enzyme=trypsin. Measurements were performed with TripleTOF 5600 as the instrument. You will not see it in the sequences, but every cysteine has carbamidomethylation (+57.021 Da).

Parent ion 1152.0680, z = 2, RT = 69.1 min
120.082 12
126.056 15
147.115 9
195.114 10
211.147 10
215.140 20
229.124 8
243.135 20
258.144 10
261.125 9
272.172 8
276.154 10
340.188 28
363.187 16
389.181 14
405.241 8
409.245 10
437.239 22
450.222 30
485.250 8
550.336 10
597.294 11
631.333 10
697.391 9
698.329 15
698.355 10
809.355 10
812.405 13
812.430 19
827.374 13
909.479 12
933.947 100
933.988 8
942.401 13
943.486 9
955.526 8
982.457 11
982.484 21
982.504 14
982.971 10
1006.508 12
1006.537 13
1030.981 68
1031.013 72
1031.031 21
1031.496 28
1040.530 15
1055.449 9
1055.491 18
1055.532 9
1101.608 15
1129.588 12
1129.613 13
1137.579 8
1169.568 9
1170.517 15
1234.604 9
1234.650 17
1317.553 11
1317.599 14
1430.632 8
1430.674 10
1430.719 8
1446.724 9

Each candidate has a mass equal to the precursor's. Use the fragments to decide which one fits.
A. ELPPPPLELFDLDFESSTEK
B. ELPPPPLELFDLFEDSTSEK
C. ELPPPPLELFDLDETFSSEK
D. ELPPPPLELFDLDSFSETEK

Choose C, ELPPPPLELFDLDETFSSEK.

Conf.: high, 99%
Peak identities:
120.082  imm F
147.115  y1
195.114  internal PP
211.147  internal LP
215.140  a2
243.135  b2
258.144  y2-18
276.154  y2
340.188  b3
363.187  y3
409.245  a4
437.239  b4
450.222  y4
597.294  y5
631.333  b6
697.391  internal PPLELF
698.329  y6
809.355  y7-18
827.374  y7
933.947  y16^2+
942.401  y8
982.484  y17^2+
1031.013  y18^2+
1055.491  y9
1170.517  y10
1317.599  y11
1430.674  y12